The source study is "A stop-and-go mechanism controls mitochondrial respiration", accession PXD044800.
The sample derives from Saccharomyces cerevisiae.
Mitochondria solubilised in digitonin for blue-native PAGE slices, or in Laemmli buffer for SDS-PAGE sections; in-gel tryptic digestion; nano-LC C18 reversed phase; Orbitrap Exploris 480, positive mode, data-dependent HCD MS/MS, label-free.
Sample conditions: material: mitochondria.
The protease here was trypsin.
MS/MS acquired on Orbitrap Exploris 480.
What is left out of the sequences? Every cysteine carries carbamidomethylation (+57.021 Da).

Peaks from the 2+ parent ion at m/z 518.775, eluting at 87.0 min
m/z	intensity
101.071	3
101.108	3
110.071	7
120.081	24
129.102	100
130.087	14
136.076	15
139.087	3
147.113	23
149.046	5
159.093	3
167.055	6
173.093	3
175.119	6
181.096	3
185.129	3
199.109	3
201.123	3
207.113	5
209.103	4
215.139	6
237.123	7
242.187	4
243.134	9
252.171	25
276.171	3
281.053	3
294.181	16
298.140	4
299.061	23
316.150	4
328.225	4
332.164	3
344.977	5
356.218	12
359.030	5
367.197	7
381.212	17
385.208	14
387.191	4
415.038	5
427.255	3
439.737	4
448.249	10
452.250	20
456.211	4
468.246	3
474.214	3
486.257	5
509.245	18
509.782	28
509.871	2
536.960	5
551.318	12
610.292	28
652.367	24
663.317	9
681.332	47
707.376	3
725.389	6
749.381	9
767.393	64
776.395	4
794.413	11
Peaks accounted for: 136.076 (imm(Y)), 175.119 (y1), 215.139 (a2), 243.134 (b2), 328.225 (a3), 332.164 (y7-H2O^2), 356.218 (b3), 427.255 (b4), 509.245 (y5), 610.292 (y6), 663.317 (y7-H2O), 681.332 (y7), 794.413 (y8)
Best hit: [+27.9949]-TIIATGGYGR (0.85)
Calculated mass: 1035.5349 Da; Intensity explained: 23%; Bonds covered: 5 of 9; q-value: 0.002; Source protein: Succinate dehydrogenase [ubiquinone] flavoprotein subunit, mitochondrial (SDH1, Q00711); Taxon: Saccharomyces cerevisiae; Order taken from the database: T1-I2, G6-G9